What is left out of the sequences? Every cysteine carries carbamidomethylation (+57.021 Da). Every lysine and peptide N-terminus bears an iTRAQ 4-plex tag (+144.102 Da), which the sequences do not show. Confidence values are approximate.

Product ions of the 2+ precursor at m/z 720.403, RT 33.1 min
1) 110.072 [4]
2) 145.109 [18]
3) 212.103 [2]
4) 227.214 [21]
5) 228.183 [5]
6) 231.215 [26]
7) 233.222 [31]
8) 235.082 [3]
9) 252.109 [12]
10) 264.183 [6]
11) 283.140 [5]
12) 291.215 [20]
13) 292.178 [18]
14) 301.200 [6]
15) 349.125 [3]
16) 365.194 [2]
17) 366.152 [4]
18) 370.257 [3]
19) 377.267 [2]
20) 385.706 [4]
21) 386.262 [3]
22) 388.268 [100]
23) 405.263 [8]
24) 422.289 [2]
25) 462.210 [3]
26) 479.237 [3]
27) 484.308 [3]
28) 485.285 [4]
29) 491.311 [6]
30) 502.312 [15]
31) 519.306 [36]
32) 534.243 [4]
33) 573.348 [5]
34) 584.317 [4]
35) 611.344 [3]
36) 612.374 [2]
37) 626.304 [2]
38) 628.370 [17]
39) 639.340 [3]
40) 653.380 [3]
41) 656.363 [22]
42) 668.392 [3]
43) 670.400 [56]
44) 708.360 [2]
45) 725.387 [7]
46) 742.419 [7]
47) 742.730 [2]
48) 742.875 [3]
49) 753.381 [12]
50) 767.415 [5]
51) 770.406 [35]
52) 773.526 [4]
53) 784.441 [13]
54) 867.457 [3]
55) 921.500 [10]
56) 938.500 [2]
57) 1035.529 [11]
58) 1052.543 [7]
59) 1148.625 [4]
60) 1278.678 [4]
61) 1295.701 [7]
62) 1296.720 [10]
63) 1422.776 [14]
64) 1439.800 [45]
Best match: FLNHNPANPK, firm
Modified residues: only the fixed ones
Theoretical neutral mass: 1438.7925 Da
Explained intensity: 73%
Bonds covered: 9 of 9
Neutral mass: 1438.791 Da
Peaks accounted for:
1) 110.072 [4] imm(H)
2) 145.109 [18] intact tag
3) 212.103 [2] internal-NP
4) 227.214 [21] n/a
5) 228.183 [5] n/a
6) 231.215 [26] n/a
7) 233.222 [31] n/a
8) 235.082 [3] n/a
9) 252.109 [12] internal-NH
10) 264.183 [6] a1
11) 283.140 [5] internal-NPA
12) 291.215 [20] y1
13) 292.178 [18] b1
14) 301.200 [6] n/a
15) 349.125 [3] n/a
16) 365.194 [2] internal-LNH
17) 366.152 [4] internal-NHN
18) 370.257 [3] y2-H2O
19) 377.267 [2] a2
20) 385.706 [4] b5++
21) 386.262 [3] n/a
22) 388.268 [100] y2
23) 405.263 [8] b2
24) 422.289 [2] n/a
25) 462.210 [3] n/a
26) 479.237 [3] internal-LNHN
27) 484.308 [3] n/a
28) 485.285 [4] y3-NH3
29) 491.311 [6] a3
30) 502.312 [15] y3
31) 519.306 [36] b3
32) 534.243 [4] n/a
33) 573.348 [5] y4
34) 584.317 [4] n/a
35) 611.344 [3] n/a
36) 612.374 [2] n/a
37) 626.304 [2] n/a
38) 628.370 [17] a4
39) 639.340 [3] b4-NH3
40) 653.380 [3] y5-NH3
41) 656.363 [22] b4
42) 668.392 [3] n/a
43) 670.400 [56] y5
44) 708.360 [2] n/a
45) 725.387 [7] n/a
46) 742.419 [7] n/a
47) 742.730 [2] n/a
48) 742.875 [3] n/a
49) 753.381 [12] b5-NH3
50) 767.415 [5] y6-NH3
51) 770.406 [35] b5
52) 773.526 [4] n/a
53) 784.441 [13] y6
54) 867.457 [3] b6
55) 921.500 [10] y7
56) 938.500 [2] b7
57) 1035.529 [11] n/a
58) 1052.543 [7] b8
59) 1148.625 [4] y9
60) 1278.678 [4] n/a
61) 1295.701 [7] n/a
62) 1296.720 [10] n/a
63) 1422.776 [14] n/a
64) 1439.800 [45] p

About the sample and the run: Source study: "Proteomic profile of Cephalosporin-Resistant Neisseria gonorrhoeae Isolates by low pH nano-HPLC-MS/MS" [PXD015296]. organism=Neisseria gonorrhoeae. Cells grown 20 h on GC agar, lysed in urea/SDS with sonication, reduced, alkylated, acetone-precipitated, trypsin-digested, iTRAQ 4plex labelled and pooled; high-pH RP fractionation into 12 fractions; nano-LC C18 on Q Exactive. Sample conditions: material: cells; medium: GC agar; time: 20 h growth; extract: whole-cell lysate, tryptic peptides; itraq channels: reference strain ATCC 49226 (114) and three cephalosporin-resistant clinical isolates (115, 116, 117). The digesting enzyme was trypsin. MS used: Q Exactive.